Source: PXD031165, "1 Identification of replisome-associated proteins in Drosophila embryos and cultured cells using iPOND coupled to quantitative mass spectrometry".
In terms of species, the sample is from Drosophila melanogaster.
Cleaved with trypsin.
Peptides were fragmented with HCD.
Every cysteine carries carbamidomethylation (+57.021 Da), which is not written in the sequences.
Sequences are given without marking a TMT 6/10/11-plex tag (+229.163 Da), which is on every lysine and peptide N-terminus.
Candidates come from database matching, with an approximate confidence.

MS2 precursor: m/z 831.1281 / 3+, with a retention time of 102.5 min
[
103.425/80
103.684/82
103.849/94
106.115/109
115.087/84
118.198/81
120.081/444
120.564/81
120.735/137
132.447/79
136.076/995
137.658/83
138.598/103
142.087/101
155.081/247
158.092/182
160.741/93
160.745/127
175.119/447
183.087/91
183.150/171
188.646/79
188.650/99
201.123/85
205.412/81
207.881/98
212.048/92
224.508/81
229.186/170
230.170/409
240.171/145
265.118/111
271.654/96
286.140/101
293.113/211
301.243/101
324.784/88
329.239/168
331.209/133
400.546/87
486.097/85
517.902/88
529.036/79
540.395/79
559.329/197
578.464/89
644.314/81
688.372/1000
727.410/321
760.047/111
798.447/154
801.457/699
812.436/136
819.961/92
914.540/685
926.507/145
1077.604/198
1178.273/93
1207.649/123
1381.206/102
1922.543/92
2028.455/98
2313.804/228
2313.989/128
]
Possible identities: {"VTEEILYEVFLQAGPIEGVR": "99%"}
Mods: only the fixed ones
Molecular formula: C112[13C]4H184N25[15N]O34
Precursor error: +2.1 ppm
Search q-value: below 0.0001
Observed mass: 2490.362 Da
Residues whose order the peaks leave open: T2-E3, E8-L11, G14-E17, G18-V19
Peak identities: 120.081 immonium F, 136.076 immonium Y, 155.081 int GP, 158.092 y1-NH3, 175.119 y1, 230.170 tag ion, 265.118 int YE-CO, 286.140 int EGV, 293.113 int YE, 301.243 a1, 329.239 b1, 331.209 y3, 559.329 b3, 688.372 b4, 727.410 y7, 798.447 y8, 801.457 b5, 914.540 b6, 926.507 y9, 1077.604 b7